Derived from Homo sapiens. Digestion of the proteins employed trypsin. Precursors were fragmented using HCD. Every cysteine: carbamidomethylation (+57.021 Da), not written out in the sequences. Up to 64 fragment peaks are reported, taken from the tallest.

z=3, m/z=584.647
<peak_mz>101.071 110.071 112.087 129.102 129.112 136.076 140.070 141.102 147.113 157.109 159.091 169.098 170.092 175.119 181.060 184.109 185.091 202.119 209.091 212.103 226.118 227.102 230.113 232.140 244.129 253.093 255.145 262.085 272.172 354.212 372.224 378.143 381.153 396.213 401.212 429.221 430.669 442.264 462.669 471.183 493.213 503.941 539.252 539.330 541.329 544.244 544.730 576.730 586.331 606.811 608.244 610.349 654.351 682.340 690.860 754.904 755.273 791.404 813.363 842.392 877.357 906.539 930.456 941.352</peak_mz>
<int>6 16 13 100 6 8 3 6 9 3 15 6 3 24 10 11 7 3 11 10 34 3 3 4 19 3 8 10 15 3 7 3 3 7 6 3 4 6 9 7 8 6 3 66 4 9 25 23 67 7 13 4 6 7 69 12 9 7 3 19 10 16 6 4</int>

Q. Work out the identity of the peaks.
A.
  175.119 y1
  272.172 y2
  539.330 y5
  654.351 y6
  396.213 y7^2
  606.811 y11^2
  690.860 y13^2
  754.904 y14^2
  244.129 b2
  372.224 b3
  157.109 y1-18
  255.145 y2-17
  226.118 b2-18
  227.102 b2-17
  354.212 b3-18
  682.340 b13-18^2
  110.071 imm H
  112.087 imm R-17
  129.112 imm R

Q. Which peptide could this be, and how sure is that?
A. DKKPALGNHHDPAVPR
Confidence: firm, 99%

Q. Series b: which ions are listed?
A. b2 and b3.

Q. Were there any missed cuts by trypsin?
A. The chain stayed uncut after K2, which makes 1.

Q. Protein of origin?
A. Amyloid beta A4 precursor protein-binding family B member 1-interacting protein (APBB1IP, Q7Z5R6), residues 492 to 507.

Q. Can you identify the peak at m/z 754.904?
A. mz=754.904; ion=y14^2; description=the last 14 residues (KPALGNHHDPAVPR), charge 2+